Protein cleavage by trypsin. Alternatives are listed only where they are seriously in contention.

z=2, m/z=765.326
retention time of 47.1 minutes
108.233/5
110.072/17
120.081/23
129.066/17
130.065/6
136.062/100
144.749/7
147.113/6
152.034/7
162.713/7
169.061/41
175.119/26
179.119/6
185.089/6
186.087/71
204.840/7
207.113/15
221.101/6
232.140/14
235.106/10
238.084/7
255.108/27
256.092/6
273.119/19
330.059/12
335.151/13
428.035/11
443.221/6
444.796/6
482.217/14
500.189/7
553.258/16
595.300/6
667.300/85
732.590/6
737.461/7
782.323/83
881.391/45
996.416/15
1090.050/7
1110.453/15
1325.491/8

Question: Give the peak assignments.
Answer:
175.119: y_1 +R
335.151: y_2 +C(+57.02)
482.217: y_3 +F
553.258: y_4 +A
667.300: y_5 +N
782.323: y_6 +D
881.391: y_7 +V
996.416: y_8 +D
1110.453: y_9 +N
186.087: b_2 +GQ
273.119: b_3 +S
169.061: b_2-NH3
255.108: b_3-H2O
256.092: b_3-NH3
207.113: internal-SF-CO
235.106: internal-SF
120.081: immonium F

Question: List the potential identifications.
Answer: GQSFNDVDNAFC(+57.02)R
Conf.: near certain, 99%
Runners-up: none

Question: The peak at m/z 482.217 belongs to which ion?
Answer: The annotation at m/z 482.217 is y_3, which stands for the last 3 residues (FCR), charge 1+.

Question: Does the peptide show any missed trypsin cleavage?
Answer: Missed sites: 0.